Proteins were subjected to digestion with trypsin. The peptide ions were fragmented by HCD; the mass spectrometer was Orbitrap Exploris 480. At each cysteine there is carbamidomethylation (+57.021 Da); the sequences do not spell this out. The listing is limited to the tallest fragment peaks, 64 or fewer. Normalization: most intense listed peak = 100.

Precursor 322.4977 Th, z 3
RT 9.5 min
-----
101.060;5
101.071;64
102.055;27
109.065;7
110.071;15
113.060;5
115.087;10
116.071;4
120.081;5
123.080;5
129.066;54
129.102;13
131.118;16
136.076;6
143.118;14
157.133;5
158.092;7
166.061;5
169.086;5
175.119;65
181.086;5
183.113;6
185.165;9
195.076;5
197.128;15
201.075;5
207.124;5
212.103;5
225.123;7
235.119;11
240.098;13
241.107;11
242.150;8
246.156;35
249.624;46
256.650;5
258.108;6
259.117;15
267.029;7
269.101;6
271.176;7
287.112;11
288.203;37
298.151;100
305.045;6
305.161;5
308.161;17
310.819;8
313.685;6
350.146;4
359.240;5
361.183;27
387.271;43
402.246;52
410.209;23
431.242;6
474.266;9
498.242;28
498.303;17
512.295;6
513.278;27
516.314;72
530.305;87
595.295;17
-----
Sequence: EQIPHDAR
Certainty: 0.99
Other possibilities: none found
Elemental formula: C40H64N14O14; Monoisotopic mass: 964.4726 Da; Mass error: -1.4 ppm; Cleavages seen: 6 of 7; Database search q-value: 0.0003; Measured neutral mass: 964.471 Da; Stretches of unproven order: E1-Q2
Marked peaks:
298.151 y5 2+
175.119 y1
101.071 imm Q
249.624 y4 2+
246.156 y2
498.242 y4
361.183 y3
102.055 a1
410.209 y7-NH3 2+
595.295 y5
110.071 imm H
240.098 b2-H2O
158.092 y1-NH3
258.108 b2
350.146 internal PHD